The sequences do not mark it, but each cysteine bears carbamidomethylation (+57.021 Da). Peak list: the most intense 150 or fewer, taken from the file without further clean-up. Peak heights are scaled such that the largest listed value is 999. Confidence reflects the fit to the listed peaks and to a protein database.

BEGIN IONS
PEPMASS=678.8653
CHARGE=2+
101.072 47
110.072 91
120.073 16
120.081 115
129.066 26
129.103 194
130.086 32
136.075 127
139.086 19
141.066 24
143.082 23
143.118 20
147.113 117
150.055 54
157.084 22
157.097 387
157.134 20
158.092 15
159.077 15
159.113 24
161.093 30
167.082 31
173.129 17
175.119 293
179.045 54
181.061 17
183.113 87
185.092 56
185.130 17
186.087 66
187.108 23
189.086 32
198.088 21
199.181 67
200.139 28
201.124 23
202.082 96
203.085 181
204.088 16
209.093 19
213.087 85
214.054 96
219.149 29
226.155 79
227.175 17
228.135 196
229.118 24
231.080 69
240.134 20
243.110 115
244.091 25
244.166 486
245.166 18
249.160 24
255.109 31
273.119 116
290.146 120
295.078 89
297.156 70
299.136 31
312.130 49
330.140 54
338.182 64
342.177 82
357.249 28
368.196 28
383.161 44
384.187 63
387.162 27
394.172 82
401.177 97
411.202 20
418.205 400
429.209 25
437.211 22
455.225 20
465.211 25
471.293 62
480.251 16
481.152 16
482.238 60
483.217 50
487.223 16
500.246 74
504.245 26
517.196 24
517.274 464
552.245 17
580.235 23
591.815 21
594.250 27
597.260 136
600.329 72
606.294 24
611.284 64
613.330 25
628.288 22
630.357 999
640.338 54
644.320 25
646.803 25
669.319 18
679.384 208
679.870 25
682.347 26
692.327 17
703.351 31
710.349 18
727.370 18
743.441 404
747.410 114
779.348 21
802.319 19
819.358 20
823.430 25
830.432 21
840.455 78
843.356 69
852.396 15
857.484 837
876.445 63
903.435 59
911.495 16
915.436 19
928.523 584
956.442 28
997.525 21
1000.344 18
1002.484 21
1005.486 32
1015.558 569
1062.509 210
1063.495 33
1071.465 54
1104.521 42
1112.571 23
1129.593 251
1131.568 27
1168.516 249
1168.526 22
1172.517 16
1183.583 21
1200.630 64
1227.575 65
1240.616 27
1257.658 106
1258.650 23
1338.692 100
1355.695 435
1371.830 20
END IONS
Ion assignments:
| m/z | ion |
|---|---|
| 175.119 | y1 +R |
| 290.146 | y2 +D |
| 418.205 | y3 +Q |
| 517.274 | y4 +V |
| 630.357 | y5 +L |
| 743.441 | y6 +I |
| 857.484 | y7 +N |
| 928.523 | y8 +A |
| 1015.558 | y9 +S |
| 1129.593 | y10 +N |
| 1200.630 | y11 +A |
| 1257.658 | y12 +G |
| 157.097 | b2 +VG |
| 228.135 | b3 +A |
| 342.177 | b4 +N |
| 429.209 | b5 +S |
| 500.246 | b6 +A |
| 727.370 | b8 +NI |
| 840.455 | b9 +L |
| 158.092 | y1-NH3 |
| 273.119 | y2-NH3 |
| 401.177 | y3-NH3 |
| 613.330 | y5-NH3 |
| 911.495 | y8-NH3 |
| 1112.571 | y10-NH3 |
| 591.815 | y11-H2O++ |
| 139.086 | b2-H2O |
| 411.202 | b5-H2O |
| 482.238 | b6-H2O |
| 483.217 | b6-NH3 |
| 597.260 | b7-NH3 |
| 710.349 | b8-NH3 |
| 823.430 | b9-NH3 |
| 129.103 | a2 |
| 200.139 | a3 |
| 129.066 | internal-GA |
| 141.066 | internal-SA-H2O |
| 159.077 | internal-SA |
| 186.087 | internal-AN |
| 199.181 | internal-IL-CO |
| 202.082 | internal-NS |
| 227.175 | internal-IL |
| 243.110 | internal-GAN |
| 244.091 | internal-QD |
| 330.140 | internal-GANS |
| 387.162 | internal-NSAN |
| 101.072 | imm. Q |
Peptide: VGANSANILVQDR [almost certain, 99%]
PTMs: none
Chemical formula: C56H97N19O20
Precursor error: +0.2 ppm
From protein: Phosphatidylserine decarboxylase proenzyme 2 (PSD2, A0A8S9A5E1)
Location: 700-712
Residues whose order the peaks leave open: none

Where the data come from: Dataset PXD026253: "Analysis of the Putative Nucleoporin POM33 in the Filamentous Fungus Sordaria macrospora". The sample derives from Sordaria macrospora. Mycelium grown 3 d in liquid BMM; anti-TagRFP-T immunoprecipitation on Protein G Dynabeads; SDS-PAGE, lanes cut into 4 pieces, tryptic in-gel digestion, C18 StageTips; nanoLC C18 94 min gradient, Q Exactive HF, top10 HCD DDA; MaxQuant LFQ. Sample conditions: material: mycelium; medium: biomalt maize medium (BMM), liquid; time: 3 days growth; extract: anti-TagRFP-T pulldown, in-gel tryptic digest. Peptides were generated by digestion with trypsin. Data acquired on Q Exactive HF. Peaks come from MaxQuant's processed lists, in which most multiply charged fragments are given as 1+.